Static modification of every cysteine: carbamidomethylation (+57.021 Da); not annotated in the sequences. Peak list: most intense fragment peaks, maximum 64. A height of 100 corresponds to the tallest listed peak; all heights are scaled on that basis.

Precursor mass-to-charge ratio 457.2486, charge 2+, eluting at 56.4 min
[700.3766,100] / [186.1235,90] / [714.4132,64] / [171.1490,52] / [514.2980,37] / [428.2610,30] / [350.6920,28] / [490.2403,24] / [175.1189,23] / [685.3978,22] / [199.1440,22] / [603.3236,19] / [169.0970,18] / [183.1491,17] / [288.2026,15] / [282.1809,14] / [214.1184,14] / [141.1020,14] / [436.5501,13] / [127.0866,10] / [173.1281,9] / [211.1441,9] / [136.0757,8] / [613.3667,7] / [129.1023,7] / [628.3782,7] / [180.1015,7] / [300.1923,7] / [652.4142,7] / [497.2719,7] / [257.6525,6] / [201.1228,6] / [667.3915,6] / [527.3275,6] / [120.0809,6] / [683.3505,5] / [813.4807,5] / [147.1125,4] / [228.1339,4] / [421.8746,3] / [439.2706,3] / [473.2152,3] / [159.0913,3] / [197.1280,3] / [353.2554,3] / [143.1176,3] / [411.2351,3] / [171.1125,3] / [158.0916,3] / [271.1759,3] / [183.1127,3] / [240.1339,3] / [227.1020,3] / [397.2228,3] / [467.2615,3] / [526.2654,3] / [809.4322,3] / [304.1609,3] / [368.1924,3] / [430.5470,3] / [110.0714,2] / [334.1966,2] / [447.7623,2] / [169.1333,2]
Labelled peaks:
- 175.1189: y1 +R
- 304.1609: y2 +E
- 490.2403: y3 +W
- 603.3236: y4 +L
- 700.3766: y5 +P
- 350.6920: y5²⁺
- 214.1184: b2 +NV
- 158.0916: y1-NH3
- 473.2152: y3-NH3
- 683.3505: y5-NH3
- 186.1235: a2
- 397.2228: PLW internal
- 526.2654: PLWE internal
- 159.0913: W immonium
Shortlist:
1. NVPLWER (0.99)
Calculated mass: 912.4818 Da
Precursor error: +1.0 ppm
Bonds covered: 5 of 6
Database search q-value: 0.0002
From protein: alpha,alpha-trehalose-phosphate synthase (UDP-forming) (AXG93_2852s1030, A0A176WKJ3)
Species: Marchantia polymorpha
Order not shown by the fragments: N1-V2

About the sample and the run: Derived from Marchantia polymorpha. The study compares Marchantia polymorpha knock-down mutants of the FERONIA homolog (Mpfer-1) and the MARIS homolog (Mpmri-1) with wild-type Tak-1 and Tak-2 by transcriptomics and proteomics. It asks how these cell wall integrity components regulate defense and abscisic acid responses. Thalli with rhizoids ground, urea/DTT extraction, chloroform-methanol precipitation, trypsin digest; pooled library SCX StageTip fractionation; EASY-nLC 1200 C18 nanoLC, Q Exactive Plus, data-dependent Top15 HCD. The sample: run type: fraction series; material: thallus with rhizoids; pooled conditions: Tak-1, Tak-2, Mpfer-1, Mpmri-1; extract: strong cation exchange fractionation; fraction: SCX fraction 8. Cleaved with trypsin. Peptides were fragmented with HCD and the spectra were recorded on Q Exactive Plus.